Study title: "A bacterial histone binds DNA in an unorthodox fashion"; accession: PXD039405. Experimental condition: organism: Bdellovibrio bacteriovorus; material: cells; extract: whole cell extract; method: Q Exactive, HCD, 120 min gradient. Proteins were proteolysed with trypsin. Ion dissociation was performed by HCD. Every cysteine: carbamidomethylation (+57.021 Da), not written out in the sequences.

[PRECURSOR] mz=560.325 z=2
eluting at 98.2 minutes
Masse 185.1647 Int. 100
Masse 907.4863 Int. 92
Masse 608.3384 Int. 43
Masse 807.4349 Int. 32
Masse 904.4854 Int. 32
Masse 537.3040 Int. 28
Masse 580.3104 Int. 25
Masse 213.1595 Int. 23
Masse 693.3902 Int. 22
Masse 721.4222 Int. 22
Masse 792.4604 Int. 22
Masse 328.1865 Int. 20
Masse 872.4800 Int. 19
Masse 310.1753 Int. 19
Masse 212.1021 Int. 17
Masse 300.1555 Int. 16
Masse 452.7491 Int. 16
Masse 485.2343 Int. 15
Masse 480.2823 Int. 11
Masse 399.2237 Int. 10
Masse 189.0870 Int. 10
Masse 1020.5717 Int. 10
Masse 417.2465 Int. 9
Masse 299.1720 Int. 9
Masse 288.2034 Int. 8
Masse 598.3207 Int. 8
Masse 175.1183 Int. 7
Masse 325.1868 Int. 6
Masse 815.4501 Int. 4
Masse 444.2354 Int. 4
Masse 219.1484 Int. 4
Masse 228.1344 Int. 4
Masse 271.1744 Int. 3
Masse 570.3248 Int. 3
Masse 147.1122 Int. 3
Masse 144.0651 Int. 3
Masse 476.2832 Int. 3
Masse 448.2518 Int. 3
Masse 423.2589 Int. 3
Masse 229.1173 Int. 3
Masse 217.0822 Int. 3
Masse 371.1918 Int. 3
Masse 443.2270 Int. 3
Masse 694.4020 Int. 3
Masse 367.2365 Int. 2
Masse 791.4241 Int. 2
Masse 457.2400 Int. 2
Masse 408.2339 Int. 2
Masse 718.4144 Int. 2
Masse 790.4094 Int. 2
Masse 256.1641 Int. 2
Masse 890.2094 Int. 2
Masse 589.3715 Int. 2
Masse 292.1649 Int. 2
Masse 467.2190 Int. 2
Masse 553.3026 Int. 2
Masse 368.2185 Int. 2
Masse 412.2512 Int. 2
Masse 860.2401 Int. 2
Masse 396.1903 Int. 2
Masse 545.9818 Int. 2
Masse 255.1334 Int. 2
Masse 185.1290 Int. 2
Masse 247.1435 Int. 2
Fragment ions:
| m/z | ion |
|---|---|
| 147.1122 | y1 +K |
| 310.1753 | y2 +Y |
| 423.2589 | y3 +L |
| 480.2823 | y4 +G |
| 537.3040 | y5 +G |
| 608.3384 | y6 +A |
| 721.4222 | y7 +L |
| 792.4604 | y8 +A |
| 907.4863 | y9 +D |
| 1020.5717 | y10 +I |
| 213.1595 | b2 +VI |
| 328.1865 | b3 +D |
| 399.2237 | b4 +A |
| 292.1649 | y2-H2O |
| 185.1647 | a2 |
| 185.1290 | int AL |
| 228.1344 | int GGL |
| 229.1173 | int ID |
| 256.1641 | int ALA |
| 299.1720 | int LAGG |
| 300.1555 | int IDA |
| 371.1918 | int DALA |
Proposed sequence: VIDALAGGLYK (near certain, 99%)
Modified residues: none
Chemical formula: C52H86N12O15
Theoretical neutral mass: 1118.6336 Da
Share of listed intensity explained: 60%
Bonds covered: 10 of 10
Protein: Translation initiation factor IF-1 (infA, A0A1Z3NAV5)
Residues: 13-23
Organism: Bdellovibrio bacteriovorus
Neutral mass: 1118.635 Da
Another precursor seems to contribute: DTPNLYELR, charge 2, m/z 560.79; its peaks: y1 175.1183, b2 217.0822, y2 288.2034, y3 417.2465, y4 580.3104, y5 693.3902, y6 807.4349, y7 904.4854